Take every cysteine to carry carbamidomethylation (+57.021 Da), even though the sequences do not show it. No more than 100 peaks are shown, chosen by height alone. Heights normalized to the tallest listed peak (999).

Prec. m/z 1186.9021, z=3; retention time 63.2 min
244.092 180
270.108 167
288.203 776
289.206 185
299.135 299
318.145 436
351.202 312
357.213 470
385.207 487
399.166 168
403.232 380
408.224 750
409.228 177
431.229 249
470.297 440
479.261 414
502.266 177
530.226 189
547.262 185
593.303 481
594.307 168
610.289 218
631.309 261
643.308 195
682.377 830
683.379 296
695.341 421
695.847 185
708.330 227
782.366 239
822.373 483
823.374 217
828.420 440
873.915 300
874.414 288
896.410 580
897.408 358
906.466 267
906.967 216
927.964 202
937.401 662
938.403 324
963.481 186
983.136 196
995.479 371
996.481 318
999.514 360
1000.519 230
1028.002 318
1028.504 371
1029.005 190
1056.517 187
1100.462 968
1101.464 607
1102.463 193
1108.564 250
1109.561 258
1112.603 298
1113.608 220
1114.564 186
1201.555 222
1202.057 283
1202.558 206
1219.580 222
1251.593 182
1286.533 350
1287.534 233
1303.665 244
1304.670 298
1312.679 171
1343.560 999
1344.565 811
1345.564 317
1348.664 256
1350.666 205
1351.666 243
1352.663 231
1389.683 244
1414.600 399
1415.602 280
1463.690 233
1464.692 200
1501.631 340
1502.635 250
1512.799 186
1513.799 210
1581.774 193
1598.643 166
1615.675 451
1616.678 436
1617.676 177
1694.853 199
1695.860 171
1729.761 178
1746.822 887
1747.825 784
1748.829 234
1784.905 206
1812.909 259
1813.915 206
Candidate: SQLDRIDPMYLGYFIPWDSFTNYNFATKR
ID confidence: fairly high, 90%
Also possible: none found
Calculated mass: 3557.7078 Da
Share of listed intensity explained: 20%
Backbone bonds with an ion: 8 of 28
Observed mass: 3557.684 Da
Ions assigned: y9 at 1114.564, y11 at 1348.664, y12 at 1463.690, y14 at 1746.822, y14^2 at 873.915, b7 at 828.420, b9 at 1056.517, b10 at 1219.580, b10^2 at 610.289, b12 at 1389.683, b12^2 at 695.341, b15 at 1812.909, y16-17^2 at 995.479, a15 at 1784.905, b12^2 M+1 at 695.847, y14^2 M+1 at 874.414, y12 M+1 at 1464.692, y14 M+1 at 1747.825, y14 M+2 at 1748.829, b15 M+1 at 1813.915

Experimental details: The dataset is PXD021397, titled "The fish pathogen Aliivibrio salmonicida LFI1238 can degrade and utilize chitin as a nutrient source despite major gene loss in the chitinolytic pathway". Taxon: Aliivibrio salmonicida LFI1238. Sample details: strain: LFI1238; medium: minimal medium with 1% beta-chitin as sole carbon source; time: mid-exponential phase. Enzymatic digestion was performed using trypsin. Acquired on Q Exactive with HCD.